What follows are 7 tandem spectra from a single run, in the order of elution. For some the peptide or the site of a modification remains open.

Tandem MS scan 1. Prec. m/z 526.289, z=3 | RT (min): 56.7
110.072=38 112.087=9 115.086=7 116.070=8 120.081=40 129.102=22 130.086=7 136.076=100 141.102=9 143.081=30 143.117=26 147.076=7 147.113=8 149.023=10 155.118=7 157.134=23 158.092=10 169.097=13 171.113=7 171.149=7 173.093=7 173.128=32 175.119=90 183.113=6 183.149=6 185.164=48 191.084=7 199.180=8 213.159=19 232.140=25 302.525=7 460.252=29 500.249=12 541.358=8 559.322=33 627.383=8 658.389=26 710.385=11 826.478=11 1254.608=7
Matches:
#1 LVAESSYPAVVVEGR selected as M+1 | near certain
Molecular formula: C70H114N18O23 | Explained intensity: 58% | Bond coverage: 7 of 14 | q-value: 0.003
Peak annotations: 136.076 [immonium Y]; 175.119 [y1]; 185.164 [a2]; 559.322 [y5]; 460.252 [y4]; 658.389 [y6]; 143.117 [internal VA-28]; 232.140 [y2]; 213.159 [b2]; 169.097 [internal PA]; 826.478 [y8]; 158.092 [y1-17]; 141.102 [internal PA-28]; 112.087 [immonium R-17]; 171.113 [internal VA]

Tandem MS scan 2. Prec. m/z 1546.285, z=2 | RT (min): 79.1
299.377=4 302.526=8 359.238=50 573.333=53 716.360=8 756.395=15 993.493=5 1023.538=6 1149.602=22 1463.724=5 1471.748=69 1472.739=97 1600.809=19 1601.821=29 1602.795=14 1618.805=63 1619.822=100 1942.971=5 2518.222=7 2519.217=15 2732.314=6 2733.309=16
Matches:
#1 VGVKEDQPGLGYLDPVTGDRTGFDVDIAR selected as M+2 | very likely
Molecular formula: C135H213N37O46 | Explained intensity: 86% | Bond coverage: 7 of 28 | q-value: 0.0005
Peak annotations: 1619.822 [y15 iso1]; 1472.739 [b14 iso1]; 1471.748 [b14]; 1618.805 [y15]; 573.333 [y5]; 359.238 [y3]; 1601.821 [y15-17]; 1149.602 [y10]; 1600.809 [y15-18]; 756.395 [b7]; 1023.538 [b10]; 993.493 [y9]

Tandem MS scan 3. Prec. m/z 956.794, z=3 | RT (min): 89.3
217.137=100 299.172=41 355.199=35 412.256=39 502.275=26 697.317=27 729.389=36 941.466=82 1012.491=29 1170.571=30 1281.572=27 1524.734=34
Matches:
#1 LMWGSDWPVSAIGPAESAAPDAPEREK selected as M+1 | toss-up
Peak annotations: 217.137 [a2]; 941.466 [y8]; 729.389 [y6]; 355.199 [internal PVSA]; 1524.734 [y15]; 1170.571 [y11]; 1012.491 [y9]

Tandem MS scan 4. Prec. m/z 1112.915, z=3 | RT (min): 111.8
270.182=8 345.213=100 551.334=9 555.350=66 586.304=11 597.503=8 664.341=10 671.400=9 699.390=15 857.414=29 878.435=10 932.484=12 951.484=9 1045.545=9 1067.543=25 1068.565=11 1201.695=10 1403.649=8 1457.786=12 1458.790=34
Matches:
#1 IGMQVGLPPTVGQIEENNPDLDYSIVPIPTK selected as M+2 | toss-up
#2 IGMQVGLPPTVGQIEEN(+0.98)NPDLDYSIVPIPTK selected as M+1 | long shot
#3 IGMQVGLPPTVGQIEENN(+0.98)PDLDYSIVPIPTK selected as M+1 | long shot
Peak annotations, assuming the first: 345.213 [y3]; 555.350 [y5]; 1458.790 [y13 iso1]; 699.390 [b7]; 1457.786 [y13]; 586.304 [b6]; 270.182 [internal VGL]

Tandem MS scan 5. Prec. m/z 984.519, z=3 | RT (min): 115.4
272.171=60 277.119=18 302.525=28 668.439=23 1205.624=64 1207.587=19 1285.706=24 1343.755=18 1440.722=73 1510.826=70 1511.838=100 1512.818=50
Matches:
#1 RLTISATEFADYAPAGPDEYLGLLLPR selected as M+2 | toss-up
Peak annotations: 1511.838 [y14 iso1]; 1510.826 [y14]; 1205.624 [b11]; 272.171 [y2]; 1285.706 [y11]; 668.439 [y6]; 277.119 [internal EF]

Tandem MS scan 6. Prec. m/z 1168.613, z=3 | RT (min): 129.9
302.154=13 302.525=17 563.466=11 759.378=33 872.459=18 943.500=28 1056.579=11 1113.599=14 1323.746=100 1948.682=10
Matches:
#1 TM(+15.99)VALGTDSGVATTALLTDMNVPLGLAIGNANEVR selected as M+2 | long shot
#2 TMVALGTDSGVATTALLTDM(+15.99)NVPLGLAIGNANEVR selected as M+2 | long shot
Peak annotations, assuming the first: 1323.746 [y13]; 759.378 [y7]; 943.500 [y9]; 872.459 [y8]; 1113.599 [y11]; 1056.579 [y10]

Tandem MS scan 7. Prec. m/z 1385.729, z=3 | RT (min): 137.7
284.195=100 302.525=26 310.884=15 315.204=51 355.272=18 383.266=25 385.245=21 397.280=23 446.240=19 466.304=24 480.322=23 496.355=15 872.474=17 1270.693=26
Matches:
#1 VLAVLTPEDFGEQNVQAFGLDKGENIVAVIDVLDVMPAK selected as M+1 | long shot
#2 VLAVLTPEDFGEQNVQAFGLDKGEN(+0.98)IVAVIDVLDVMPAK | long shot
#3 VLAVLTPEDFGEQN(+0.98)VQAFGLDKGENIVAVIDVLDVMPAK | long shot
Peak annotations, assuming the first: 284.195 [b3]; 315.204 [y3]; 1270.693 [y12]; 383.266 [b4]; 397.280 [internal LAVL]; 385.245 [internal AVLT]; 446.240 [y4]; 872.474 [y8]; 496.355 [b5]

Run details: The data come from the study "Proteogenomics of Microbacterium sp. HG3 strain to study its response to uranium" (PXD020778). This sample is of Microbacterium sp. origin. Experimental condition: strain: HG3. Digest: trypsin. MS used: Q Exactive HF.